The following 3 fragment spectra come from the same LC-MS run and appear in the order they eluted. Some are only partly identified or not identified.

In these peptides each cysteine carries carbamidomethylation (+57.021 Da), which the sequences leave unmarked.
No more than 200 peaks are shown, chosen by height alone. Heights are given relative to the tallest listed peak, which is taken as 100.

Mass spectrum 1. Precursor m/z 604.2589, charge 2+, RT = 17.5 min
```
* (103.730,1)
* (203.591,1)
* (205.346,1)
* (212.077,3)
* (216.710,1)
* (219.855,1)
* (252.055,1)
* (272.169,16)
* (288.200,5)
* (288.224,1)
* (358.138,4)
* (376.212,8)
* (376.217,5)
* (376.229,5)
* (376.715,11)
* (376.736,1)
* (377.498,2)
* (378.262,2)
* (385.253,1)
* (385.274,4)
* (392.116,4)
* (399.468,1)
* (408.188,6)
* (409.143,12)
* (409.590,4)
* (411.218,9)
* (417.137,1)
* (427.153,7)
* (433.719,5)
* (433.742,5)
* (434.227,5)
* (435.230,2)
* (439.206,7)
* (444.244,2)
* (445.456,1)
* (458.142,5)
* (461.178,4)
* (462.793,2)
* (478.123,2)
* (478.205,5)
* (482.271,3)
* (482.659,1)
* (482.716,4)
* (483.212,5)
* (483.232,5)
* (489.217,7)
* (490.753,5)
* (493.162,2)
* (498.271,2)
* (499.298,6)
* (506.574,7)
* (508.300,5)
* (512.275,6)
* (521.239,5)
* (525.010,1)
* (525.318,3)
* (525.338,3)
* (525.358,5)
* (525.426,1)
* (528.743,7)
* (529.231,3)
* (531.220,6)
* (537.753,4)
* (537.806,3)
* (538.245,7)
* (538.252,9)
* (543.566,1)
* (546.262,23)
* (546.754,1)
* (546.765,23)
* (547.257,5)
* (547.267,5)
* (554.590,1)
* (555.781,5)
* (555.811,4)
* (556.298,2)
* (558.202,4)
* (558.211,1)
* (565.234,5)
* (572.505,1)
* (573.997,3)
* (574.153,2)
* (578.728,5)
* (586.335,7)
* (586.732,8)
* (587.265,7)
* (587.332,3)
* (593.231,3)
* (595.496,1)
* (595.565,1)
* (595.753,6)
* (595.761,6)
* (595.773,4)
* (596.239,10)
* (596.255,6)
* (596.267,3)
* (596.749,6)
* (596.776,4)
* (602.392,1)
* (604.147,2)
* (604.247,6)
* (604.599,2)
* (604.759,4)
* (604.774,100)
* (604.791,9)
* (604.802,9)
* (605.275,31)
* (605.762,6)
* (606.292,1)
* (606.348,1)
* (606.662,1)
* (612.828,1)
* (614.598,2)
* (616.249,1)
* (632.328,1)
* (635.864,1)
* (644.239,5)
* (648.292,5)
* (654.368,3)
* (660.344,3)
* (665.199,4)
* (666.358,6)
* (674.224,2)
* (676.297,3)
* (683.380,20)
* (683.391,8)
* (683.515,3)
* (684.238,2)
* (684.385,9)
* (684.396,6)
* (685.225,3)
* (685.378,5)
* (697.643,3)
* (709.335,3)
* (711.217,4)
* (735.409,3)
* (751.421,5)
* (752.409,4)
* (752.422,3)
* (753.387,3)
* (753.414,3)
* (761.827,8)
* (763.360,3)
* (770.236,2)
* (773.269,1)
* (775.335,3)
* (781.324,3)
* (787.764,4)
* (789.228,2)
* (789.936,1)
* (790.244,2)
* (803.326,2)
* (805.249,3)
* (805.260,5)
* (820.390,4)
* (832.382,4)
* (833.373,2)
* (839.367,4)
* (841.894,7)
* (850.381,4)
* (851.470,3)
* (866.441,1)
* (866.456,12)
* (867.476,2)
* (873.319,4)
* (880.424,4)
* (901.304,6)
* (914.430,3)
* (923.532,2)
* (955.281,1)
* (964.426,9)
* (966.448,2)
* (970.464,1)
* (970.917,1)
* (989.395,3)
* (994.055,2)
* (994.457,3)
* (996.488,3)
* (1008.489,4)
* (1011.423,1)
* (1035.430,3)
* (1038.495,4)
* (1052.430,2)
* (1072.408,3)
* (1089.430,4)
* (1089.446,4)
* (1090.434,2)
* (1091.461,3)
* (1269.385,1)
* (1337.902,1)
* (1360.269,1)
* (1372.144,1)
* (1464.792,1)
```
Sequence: ENNS[+79.9663]PSNLPR (near certain)
Mods: phosphorylation on S4 | Calculated monoisotopic mass: 1206.5030 Da | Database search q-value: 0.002 | Source protein: Sex comb on midleg-like protein 1 (SCML1, Q9UN30)
Assigned peaks: 272.17 y2 | 358.14 b3 | 385.25 y3 | 427.15 b4-H3PO4 | 433.72 y8-H3PO4^2 | 482.27 y4-NH3 | 482.72 y8^2 | 483.21 y8^2+i | 490.75 y9-H3PO4^2 | 499.30 y4 | 531.22 y9-NH3^2 | 586.34 y5 | 595.75 precursor-NH3^2 | 666.36 y6-NH3 | 683.38 y6 | 752.41 y7-H3PO4 | 753.41 y7-H3PO4+i | 805.25 b7-H2O | 832.38 y7-H2O | 850.38 y7 | 866.46 y8-H3PO4 | 964.43 y8

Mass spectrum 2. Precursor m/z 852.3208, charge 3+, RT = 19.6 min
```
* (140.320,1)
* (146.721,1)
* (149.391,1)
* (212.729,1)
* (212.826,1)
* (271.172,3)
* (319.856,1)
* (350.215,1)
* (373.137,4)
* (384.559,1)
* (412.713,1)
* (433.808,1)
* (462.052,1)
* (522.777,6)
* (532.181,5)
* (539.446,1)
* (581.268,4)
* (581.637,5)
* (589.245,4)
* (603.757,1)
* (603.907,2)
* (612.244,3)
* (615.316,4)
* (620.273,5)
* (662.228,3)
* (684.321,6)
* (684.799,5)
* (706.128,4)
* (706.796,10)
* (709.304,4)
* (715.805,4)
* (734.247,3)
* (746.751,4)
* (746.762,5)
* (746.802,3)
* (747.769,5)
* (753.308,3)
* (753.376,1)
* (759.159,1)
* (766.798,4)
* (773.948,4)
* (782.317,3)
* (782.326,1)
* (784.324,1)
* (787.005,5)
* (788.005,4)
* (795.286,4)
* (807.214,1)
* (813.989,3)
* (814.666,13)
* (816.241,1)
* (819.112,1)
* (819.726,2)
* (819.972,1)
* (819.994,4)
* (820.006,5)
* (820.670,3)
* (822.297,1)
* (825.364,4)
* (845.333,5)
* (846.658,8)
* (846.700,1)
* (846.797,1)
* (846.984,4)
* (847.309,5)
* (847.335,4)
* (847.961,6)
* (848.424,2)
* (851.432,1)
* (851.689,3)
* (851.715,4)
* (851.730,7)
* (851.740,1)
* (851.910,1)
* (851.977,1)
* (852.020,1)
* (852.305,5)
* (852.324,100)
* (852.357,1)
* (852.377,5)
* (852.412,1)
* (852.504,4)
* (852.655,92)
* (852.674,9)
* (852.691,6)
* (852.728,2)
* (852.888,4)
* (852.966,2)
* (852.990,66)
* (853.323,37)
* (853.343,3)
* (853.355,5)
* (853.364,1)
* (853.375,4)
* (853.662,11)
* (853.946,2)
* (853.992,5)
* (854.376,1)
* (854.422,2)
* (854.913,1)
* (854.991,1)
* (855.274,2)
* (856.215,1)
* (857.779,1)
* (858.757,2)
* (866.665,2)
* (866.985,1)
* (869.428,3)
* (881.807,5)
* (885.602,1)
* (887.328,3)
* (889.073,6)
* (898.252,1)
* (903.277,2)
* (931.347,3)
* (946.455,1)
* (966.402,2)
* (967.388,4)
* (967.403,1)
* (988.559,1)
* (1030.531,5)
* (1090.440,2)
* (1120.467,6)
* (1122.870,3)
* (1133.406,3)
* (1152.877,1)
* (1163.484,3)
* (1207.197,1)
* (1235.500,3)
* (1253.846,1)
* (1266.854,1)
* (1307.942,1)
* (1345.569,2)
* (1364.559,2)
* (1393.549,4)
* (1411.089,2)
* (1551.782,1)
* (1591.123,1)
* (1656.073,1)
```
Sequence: RTEARS[+79.9663]S[+79.9663]DEENGPPSS[+79.9663]PDLDR (long shot) / RT[+79.9663]EARS[+79.9663]SDEENGPPSS[+79.9663]PDLDR (long shot) / RT[+79.9663]EARSS[+79.9663]DEENGPPSS[+79.9663]PDLDR (long shot)
Assigned peaks (top candidate): 532.18 b8^2 | 612.24 b10-H3PO4^2 | 615.32 y5 | 684.32 y6-H3PO4 | 746.76 b12^2 | 746.80 y13^2 | 782.32 y6 | 795.29 b13^2 | 846.66 precursor-NH3^3 | 852.32 precursor^3 | 887.33 b15^2 | 966.40 y8 | 967.40 y8+i | 1120.47 y10 | 1133.41 b19^2 | 1345.57 y12-H2O

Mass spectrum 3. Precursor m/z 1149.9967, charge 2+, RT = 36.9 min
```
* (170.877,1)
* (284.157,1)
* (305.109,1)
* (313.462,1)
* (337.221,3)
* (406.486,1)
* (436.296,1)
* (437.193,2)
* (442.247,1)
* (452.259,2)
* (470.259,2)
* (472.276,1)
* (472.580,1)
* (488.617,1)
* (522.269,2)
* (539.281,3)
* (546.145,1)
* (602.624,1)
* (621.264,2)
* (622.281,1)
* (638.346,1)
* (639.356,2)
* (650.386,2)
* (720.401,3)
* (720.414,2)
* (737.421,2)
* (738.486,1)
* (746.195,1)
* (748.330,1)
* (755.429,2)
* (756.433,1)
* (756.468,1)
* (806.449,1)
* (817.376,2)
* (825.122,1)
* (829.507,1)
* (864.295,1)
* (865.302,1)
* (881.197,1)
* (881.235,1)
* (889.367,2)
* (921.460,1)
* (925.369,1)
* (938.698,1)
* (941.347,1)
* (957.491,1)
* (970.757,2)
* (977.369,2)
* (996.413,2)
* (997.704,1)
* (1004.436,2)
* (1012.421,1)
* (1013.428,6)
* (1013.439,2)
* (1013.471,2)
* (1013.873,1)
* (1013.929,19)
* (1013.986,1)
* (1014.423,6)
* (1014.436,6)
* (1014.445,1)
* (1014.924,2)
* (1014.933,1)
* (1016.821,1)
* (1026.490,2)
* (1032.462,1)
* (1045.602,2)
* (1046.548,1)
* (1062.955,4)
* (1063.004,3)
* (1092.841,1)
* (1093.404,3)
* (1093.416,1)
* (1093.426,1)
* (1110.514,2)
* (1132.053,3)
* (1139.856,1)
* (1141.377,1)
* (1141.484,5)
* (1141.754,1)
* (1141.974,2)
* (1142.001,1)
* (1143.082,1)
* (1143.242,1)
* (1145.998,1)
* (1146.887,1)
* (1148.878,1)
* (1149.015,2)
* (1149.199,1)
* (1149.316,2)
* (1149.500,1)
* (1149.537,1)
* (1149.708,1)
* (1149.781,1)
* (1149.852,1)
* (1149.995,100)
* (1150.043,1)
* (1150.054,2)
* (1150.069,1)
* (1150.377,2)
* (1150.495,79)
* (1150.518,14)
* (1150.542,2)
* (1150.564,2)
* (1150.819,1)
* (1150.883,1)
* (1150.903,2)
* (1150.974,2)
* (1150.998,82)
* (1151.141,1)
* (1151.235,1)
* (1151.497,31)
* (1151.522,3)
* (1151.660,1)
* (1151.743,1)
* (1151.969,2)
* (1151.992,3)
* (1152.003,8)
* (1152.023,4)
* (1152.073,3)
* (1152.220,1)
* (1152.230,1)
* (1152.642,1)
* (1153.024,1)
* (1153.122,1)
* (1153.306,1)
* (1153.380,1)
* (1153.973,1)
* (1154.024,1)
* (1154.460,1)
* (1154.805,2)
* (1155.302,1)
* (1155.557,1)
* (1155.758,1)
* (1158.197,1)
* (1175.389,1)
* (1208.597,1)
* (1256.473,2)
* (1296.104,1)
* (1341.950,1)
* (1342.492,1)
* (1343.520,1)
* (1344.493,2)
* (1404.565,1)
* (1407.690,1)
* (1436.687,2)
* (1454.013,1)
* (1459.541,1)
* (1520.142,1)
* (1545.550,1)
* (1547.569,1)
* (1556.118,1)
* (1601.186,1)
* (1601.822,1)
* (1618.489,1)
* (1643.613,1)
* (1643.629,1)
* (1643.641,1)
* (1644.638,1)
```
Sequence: SSVPVSVVSDSYDIY[+79.9663]NACEK (very likely)
Mods: phosphorylation on Y15 | Calculated monoisotopic mass: 2297.9763 Da | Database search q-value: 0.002 | Source protein: Nicotinamide phosphoribosyltransferase (NAMPT, P43490) | Cleavage: one end was not made by the enzyme
Assigned peaks: 470.26 b5 | 539.28 b6-H2O | 621.26 y5 | 638.35 b7-H2O | 737.42 b8-H2O | 755.43 b8 | 756.43 b8+i | 864.30 y6 | 865.30 y6+i | 957.49 b10 | 977.37 y7 | 1004.44 y17-H2O^2 | 1013.43 y17^2 | 1062.96 y18^2 | 1141.48 precursor-NH3^2 | 1150.00 precursor^2 | 1342.49 y10 | 1643.63 y13

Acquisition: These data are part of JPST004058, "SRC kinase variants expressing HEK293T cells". Species of origin: Homo sapiens. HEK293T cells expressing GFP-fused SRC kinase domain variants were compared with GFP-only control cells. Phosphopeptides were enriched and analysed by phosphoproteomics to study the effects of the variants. Peptides were generated by digestion with trypsin.